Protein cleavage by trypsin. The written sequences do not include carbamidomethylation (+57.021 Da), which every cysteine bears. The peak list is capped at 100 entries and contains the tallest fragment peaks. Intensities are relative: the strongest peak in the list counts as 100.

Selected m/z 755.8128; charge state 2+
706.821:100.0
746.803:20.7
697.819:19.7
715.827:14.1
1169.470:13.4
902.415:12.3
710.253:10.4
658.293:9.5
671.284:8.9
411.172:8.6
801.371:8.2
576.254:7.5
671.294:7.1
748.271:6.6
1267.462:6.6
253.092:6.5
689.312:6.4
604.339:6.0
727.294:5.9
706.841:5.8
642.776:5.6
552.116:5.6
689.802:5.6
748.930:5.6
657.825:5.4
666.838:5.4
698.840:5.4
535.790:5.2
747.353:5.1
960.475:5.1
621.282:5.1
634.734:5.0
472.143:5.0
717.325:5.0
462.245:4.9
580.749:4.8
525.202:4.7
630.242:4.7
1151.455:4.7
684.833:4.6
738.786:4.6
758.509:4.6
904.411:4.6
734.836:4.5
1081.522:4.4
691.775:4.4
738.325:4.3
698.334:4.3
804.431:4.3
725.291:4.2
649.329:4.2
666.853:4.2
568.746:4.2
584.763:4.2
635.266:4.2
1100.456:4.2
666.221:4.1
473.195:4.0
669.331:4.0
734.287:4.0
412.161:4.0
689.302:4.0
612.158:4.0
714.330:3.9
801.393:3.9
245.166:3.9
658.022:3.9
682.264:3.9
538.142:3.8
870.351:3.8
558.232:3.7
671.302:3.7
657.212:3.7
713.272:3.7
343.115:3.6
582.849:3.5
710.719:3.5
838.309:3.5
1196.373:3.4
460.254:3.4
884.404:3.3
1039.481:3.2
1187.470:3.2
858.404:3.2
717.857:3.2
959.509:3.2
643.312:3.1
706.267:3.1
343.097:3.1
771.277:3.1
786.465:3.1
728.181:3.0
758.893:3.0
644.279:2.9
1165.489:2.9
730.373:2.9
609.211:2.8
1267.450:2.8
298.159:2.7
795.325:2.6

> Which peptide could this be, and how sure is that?
VY(+79.97)EHTSRFS(+79.97)PK
Probability: 99%
Not ruled out: nothing close

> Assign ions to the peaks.
411.172 (y3); 558.232 (y4); 714.330 (y5); 801.371 (y6); 902.415 (y7); 1039.481 (y8); 584.763 (y9²⁺); 706.267 (y10²⁺); 472.143 (b3); 609.211 (b4); 710.253 (b5); 1100.456 (b8); 1267.450 (b9); 460.254 (y4-H3PO4); 804.431 (y7-H3PO4); 884.404 (y7-H2O); 576.254 (y9-NH3²⁺); 1169.470 (b9-H3PO4); 682.264 (a5); 706.821 (parent-H3PO4²⁺); 746.803 (parent-H2O²⁺)

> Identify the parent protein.
Transcriptional regulator ATRX (ATRX, P46100), residues 308 to 318.

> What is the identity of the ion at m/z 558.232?
m/z 558.232 corresponds to y4, i.e. the last 4 residues (FSPK), charge 1+.